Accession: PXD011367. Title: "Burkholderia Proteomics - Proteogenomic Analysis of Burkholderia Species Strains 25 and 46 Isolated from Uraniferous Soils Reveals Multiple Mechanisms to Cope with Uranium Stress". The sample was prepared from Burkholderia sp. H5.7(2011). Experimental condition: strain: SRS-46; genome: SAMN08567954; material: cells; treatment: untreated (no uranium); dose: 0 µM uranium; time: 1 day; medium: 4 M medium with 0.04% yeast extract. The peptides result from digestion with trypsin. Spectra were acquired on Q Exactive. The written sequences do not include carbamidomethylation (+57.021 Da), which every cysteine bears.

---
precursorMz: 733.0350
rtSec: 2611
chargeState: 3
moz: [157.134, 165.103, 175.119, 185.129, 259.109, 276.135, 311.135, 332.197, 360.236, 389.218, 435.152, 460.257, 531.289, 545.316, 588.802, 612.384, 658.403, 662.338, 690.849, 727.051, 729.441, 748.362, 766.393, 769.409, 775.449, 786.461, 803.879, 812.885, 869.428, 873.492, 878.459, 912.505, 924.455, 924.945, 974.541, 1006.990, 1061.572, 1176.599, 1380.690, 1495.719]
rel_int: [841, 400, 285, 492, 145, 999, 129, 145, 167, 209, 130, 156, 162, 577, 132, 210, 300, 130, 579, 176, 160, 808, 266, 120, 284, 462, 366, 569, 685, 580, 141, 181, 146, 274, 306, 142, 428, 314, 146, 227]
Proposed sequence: AIFQLEN(+0.98)GFDSTSGALGQGKR
Probability: 99%
Also possible: -
PTMs: deamidation on N7
Monoisotopic mass: 2196.0811 Da
Precursor mass error: +0.9 ppm
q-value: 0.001
From protein: Porin (JAO13_04185, A0A8I1AM16)
Residues: 76-96
Observed mass: 2196.083 Da
Residues whose order the peaks leave open: A1-I2, G17-Q18, G19-K20
Assigned peaks: a2 = 157.134, y1 = 175.119, b2 = 185.129, internal-FQ = 276.135, b3 = 332.197, y3 = 360.236, internal-IFQ = 389.218, internal-N(+0.98)GFD = 435.152, b4 = 460.257, y11^2 = 531.289, y5 = 545.316, y12^2 = 588.802, y6 = 658.403, y13^2 = 662.338, y14^2 = 690.849, y7 = 729.441, y15^2 = 748.362, y8 = 786.461, y16-H2O^2 = 803.879, y16^2 = 812.885, y17^2 = 869.428, y9 = 873.492, y18-H2O^2 = 924.455, y18-NH3^2 = 924.945, y10 = 974.541, y19^2 = 1006.990, y11 = 1061.572, y12 = 1176.599, y14 = 1380.690, y15 = 1495.719